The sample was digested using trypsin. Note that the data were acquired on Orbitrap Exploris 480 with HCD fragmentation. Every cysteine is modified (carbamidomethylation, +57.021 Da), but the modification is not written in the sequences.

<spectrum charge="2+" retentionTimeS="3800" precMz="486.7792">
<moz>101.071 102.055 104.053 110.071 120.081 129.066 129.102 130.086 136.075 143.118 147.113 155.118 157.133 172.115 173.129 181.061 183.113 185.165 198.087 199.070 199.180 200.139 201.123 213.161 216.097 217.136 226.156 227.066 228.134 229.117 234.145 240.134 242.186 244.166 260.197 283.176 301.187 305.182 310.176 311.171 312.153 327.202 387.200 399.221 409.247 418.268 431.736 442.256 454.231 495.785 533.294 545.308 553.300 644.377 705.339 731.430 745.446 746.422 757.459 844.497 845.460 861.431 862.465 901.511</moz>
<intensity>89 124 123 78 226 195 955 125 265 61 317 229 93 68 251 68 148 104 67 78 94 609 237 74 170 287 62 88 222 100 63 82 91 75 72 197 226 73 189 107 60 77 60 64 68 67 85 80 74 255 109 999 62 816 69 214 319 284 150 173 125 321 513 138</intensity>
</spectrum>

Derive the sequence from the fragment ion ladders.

The precursor m/z of 486.7792 at charge 2+ translates to a neutral mass of 971.544 Da.

y series (read from the C-terminus; start 19.018, water plus a proton):
y1 147.113: +128.095 = K
y2 244.166: +97.053 = P
y3 301.187: +57.021 = G
y5 545.308: +244.121 = a gap consistent with F + P, or L/I + M
y6 644.377: +99.069 = V
y7 757.459: +113.082 = L/I
y8 844.497: +87.038 = S
y9 901.511: +57.014 = G
The whole peptide (MH+) lies 71.04 above the last y ion, matching A

b ions read from the N-terminal end; the starting point is a proton (1.007):
b 129.066: +128.059 = a gap consistent with Q, or A + G
b 216.097: +87.031 = S

Result: AGSLV<gap 244.121>GPK, incomplete where a mass is shown. Leu and Ile weigh the same, so both are written L.

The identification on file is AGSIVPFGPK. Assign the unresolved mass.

244.121 = PF (calculated 244.121)
The whole peptide comes to 971.544 Da, against 971.544 measured.

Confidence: very high, 99%
What each peak is:
a2 101.07
immonium F 120.08
b2 129.07
y1-H2O 129.10
y1-NH3 130.09
y1 147.11
b3-H2O 198.09
b3 216.10
y2-H2O 226.16
y2 244.17
y3-H2O 283.18
y3 301.19
b4-H2O 311.17
y9-H2O 2+ 442.26
y5 545.31
y6 644.38
y7 757.46
y8 844.50
y9 901.51